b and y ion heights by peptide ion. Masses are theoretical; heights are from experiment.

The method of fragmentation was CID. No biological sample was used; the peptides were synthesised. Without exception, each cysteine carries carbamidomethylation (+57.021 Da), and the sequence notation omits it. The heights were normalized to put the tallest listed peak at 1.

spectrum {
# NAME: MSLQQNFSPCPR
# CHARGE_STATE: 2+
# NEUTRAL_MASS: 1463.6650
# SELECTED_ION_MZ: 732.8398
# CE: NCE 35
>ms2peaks
219.080|0.005 [b2] 272.172|0.120 [y2] 332.164|0.032 [b3] 432.202|0.065 [y3] 439.203|0.011 [y7(2+)] 460.222|0.084 [b4] 503.232|0.031 [y8(2+)] 529.255|0.929 [y4] 567.261|0.095 [y9(2+)] 588.281|0.113 [b5]
616.287|1.000 [y5] 623.803|0.291 [y10(2+)] 667.320|0.084 [y11(2+)] 702.324|0.168 [b6] 763.356|0.275 [y6] 849.392|0.231 [b7] 877.398|0.389 [y7] 936.424|0.233 [b8] 1005.457|0.395 [y8] 1033.477|0.023 [b9]
1133.516|0.100 [y9] 1193.508|0.098 [b10] 1246.600|0.019 [y10] 1290.561|0.015 [b11] 1333.632|0.010 [y11]
}

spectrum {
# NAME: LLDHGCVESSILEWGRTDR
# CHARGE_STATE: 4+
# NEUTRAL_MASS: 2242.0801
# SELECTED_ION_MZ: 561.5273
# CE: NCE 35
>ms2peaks
175.119|0.019 [y1] 183.103|0.009 [y4(3+)] 196.100|0.002 [y3(2+)] 202.110|0.003 [y5(3+)] 227.175|0.049 [b2] 240.134|0.014 [b4(2+)] 264.137|0.002 [y6(3+)] 274.151|0.006 [y4(2+)] 290.146|0.004 [y2] 302.662|0.029 [y5(2+)]
307.151|0.008 [y7(3+)] 342.202|0.027 [b3] 344.846|0.023 [y8(3+)] 348.660|0.025 [b6(2+)] 382.540|0.035 [y9(3+)] 391.194|0.164 [y3] 395.701|0.085 [y6(2+)] 398.195|0.095 [b7(2+)] 411.551|0.031 [y10(3+)] 440.562|0.105 [y11(3+)]
460.223|0.258 [y7(2+)] 462.716|0.287 [b8(2+)] 479.261|0.044 [b4] 483.576|0.034 [y12(3+)] 506.232|0.454 [b9(2+)] 516.765|0.979 [y8(2+)] 536.283|0.123 [b5] 547.295|0.058 [y4] 549.748|0.118 [b10(2+)] 573.307|0.208 [y9(2+)]
604.316|0.033 [y5] 606.290|0.075 [b11(2+)] 618.305|0.073 [b16(3+)] 634.636|0.023 [y16(3+)] 660.339|1.000 [y11(2+)] 662.832|0.061 [b12(2+)] 672.978|0.404 [y17(3+)] 690.330|0.030 [b18(3+)] 696.313|0.093 [b6] 710.673|0.158 [y18(3+)]
724.860|0.370 [y12(2+)] 727.353|0.049 [b13(2+)] 774.394|0.042 [y13(2+)] 790.395|0.015 [y6] 795.382|0.097 [b7] 820.393|0.006 [b14(2+)] 854.410|0.008 [y14(2+)] 882.920|0.009 [y15(2+)] 919.438|0.012 [y7] 924.424|0.068 [b8]
926.954|0.018 [b16(2+)] 951.450|0.006 [y16(2+)] 977.478|0.013 [b17(2+)] 1008.963|0.011 [y17(2+)] 1011.456|0.013 [b9] 1065.505|0.002 [y18(2+)] 1098.488|0.017 [b10] 1145.606|0.002 [y9] 1211.573|0.004 [b11]
}

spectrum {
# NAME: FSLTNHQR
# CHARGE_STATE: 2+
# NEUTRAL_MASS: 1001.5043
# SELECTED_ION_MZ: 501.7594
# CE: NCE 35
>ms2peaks
175.119|0.087 [y1] 235.108|0.167 [b2] 277.643|0.025 [y4(2+)] 303.178|0.401 [y2] 328.167|0.138 [y5(2+)] 348.192|0.020 [b3] 384.709|1.000 [y6(2+)] 428.225|0.741 [y7(2+)] 440.236|0.326 [y3] 449.239|0.085 [b4]
554.279|0.479 [y4] 563.282|0.027 [b5] 655.327|0.945 [y5] 700.341|0.232 [b6] 768.411|0.386 [y6] 828.400|0.114 [b7] 855.443|0.081 [y7]
}

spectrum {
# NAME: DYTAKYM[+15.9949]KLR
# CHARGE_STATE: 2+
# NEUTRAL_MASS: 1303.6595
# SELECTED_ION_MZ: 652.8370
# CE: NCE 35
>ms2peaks
279.098|0.057 [b2] 288.203|0.043 [y2] 290.142|0.003 [b5(2+)] 380.145|0.085 [b3] 416.298|0.057 [y3] 427.749|0.073 [y6(2+)] 445.192|0.001 [b7(2+)] 451.182|0.053 [b4] 463.268|0.127 [y7(2+)] 509.239|0.011 [b8(2+)]
513.792|0.360 [y8(2+)] 563.333|0.334 [y4] 579.277|0.023 [b5] 595.324|1.000 [y9(2+)] 726.397|0.435 [y5] 742.341|0.073 [b6] 854.492|0.186 [y6] 889.376|0.018 [b7] 925.529|0.126 [y7] 1017.471|0.030 [b8]
1026.576|0.063 [y8] 1130.555|0.059 [b9]
}

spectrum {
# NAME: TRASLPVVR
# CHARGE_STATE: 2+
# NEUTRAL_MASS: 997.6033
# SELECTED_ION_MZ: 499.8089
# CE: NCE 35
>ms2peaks
175.119|0.370 [y1] 258.156|0.170 [b2] 265.158|0.006 [b5(2+)] 274.187|0.032 [y2] 292.200|0.005 [y5(2+)] 313.685|0.082 [b6(2+)] 329.193|0.030 [b3] 335.716|0.005 [y6(2+)] 363.219|0.053 [b7(2+)] 371.235|0.010 [y7(2+)]
373.256|0.018 [y3] 412.753|0.021 [b8(2+)] 416.225|0.042 [b4] 449.285|0.104 [y8(2+)] 470.309|0.413 [y4] 529.309|0.202 [b5] 583.393|0.107 [y5] 626.362|0.012 [b6] 670.425|0.318 [y6] 725.430|0.572 [b7]
741.462|1.000 [y7] 824.499|0.699 [b8]
}

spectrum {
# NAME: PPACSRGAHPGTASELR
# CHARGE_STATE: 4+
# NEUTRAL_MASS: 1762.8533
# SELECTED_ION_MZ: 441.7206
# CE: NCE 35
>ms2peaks
175.119|0.009 [y1] 195.113|0.003 [b2] 209.126|0.005 [y3(2+)] 252.642|0.004 [y4(2+)] 266.150|0.001 [b3] 288.161|0.034 [y5(2+)] 288.203|0.034 [y2] 312.149|0.010 [b9(3+)] 335.160|0.008 [b6(2+)] 344.500|0.007 [b10(3+)]
346.849|0.003 [y10(3+)] 363.507|0.099 [b11(3+)] 363.671|0.099 [b7(2+)] 365.856|0.005 [y11(3+)] 367.196|0.004 [y7(2+)] 397.189|0.027 [b12(3+)] 399.190|0.020 [b8(2+)] 415.722|0.380 [y8(2+)] 417.246|0.037 [y3] 420.868|0.058 [b13(3+)]
426.181|0.025 [b4] 446.901|0.002 [y13(3+)] 449.879|0.008 [b14(3+)] 467.719|1.000 [b9(2+)] 484.251|0.001 [y9(2+)] 492.893|0.022 [b15(3+)] 500.244|0.003 [y14(3+)] 504.278|0.059 [y4] 513.213|0.006 [b5] 516.246|0.003 [b10(2+)]
519.770|0.005 [y10(2+)] 523.923|0.018 [y15(3+)] 530.588|0.019 [b16(3+)] 544.756|0.025 [b11(2+)] 556.274|0.350 [y16(3+)] 575.315|0.051 [y5] 595.280|0.008 [b12(2+)] 626.331|0.008 [y12(2+)] 630.799|0.007 [b13(2+)] 669.314|0.005 [b6]
674.315|0.004 [b14(2+)] 676.362|0.046 [y6] 726.335|0.001 [b7] 733.384|0.020 [y7] 738.836|0.004 [b15(2+)] 749.863|0.002 [y14(2+)] 785.381|0.001 [y15(2+)] 795.378|0.001 [b16(2+)] 797.372|0.003 [b8] 830.437|0.006 [y8]
}

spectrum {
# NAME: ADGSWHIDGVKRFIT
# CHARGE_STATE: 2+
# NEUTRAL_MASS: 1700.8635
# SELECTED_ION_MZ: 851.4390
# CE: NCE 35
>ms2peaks
244.093|0.001 [b3] 331.125|0.006 [b4] 380.218|0.003 [y3] 384.177|0.004 [b7(2+)] 410.756|0.004 [y7(2+)] 468.269|0.024 [y8(2+)] 470.201|0.003 [b9(2+)] 517.204|0.005 [b5] 524.811|0.006 [y9(2+)] 536.319|0.084 [y4]
593.341|0.088 [y10(2+)] 654.263|0.125 [b6] 661.834|0.028 [b12(2+)] 664.414|0.099 [y5] 686.380|0.059 [y11(2+)] 729.896|0.025 [y12(2+)] 735.368|0.121 [b13(2+)] 758.407|0.775 [y13(2+)] 763.482|0.033 [y6] 767.347|0.158 [b7]
791.910|1.000 [b14(2+)] 820.504|0.847 [y7] 882.374|0.336 [b8] 935.531|0.240 [y8] 939.396|0.027 [b9] 1038.464|0.099 [b10] 1048.615|0.159 [y9] 1166.559|0.038 [b11] 1185.674|0.117 [y10] 1322.660|0.008 [b12]
1371.753|0.005 [y11] 1458.785|0.001 [y12] 1469.728|0.002 [b13]
}

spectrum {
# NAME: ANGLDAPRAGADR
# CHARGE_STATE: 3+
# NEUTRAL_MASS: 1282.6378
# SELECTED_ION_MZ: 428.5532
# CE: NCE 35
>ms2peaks
175.119|0.014 [y1] 181.095|0.002 [y3(2+)] 186.087|0.062 [b2] 243.109|0.019 [b3] 245.124|0.001 [y5(2+)] 290.146|0.002 [y2] 323.175|0.003 [y6(2+)] 356.193|0.033 [b4] 361.183|0.002 [y3] 371.701|0.104 [y7(2+)]
398.209|0.007 [b8(2+)] 407.220|0.259 [y8(2+)] 418.204|0.014 [y4] 462.238|0.020 [b10(2+)] 464.733|1.000 [y9(2+)] 471.220|0.015 [b5] 489.242|0.007 [y5] 497.757|0.007 [b11(2+)] 521.275|0.142 [y10(2+)] 542.257|0.012 [b6]
549.786|0.396 [y11(2+)] 555.270|0.009 [b12(2+)] 606.808|0.038 [y12(2+)] 639.310|0.002 [b7] 645.343|0.001 [y6] 742.395|0.001 [y7] 866.448|0.001 [b9]
}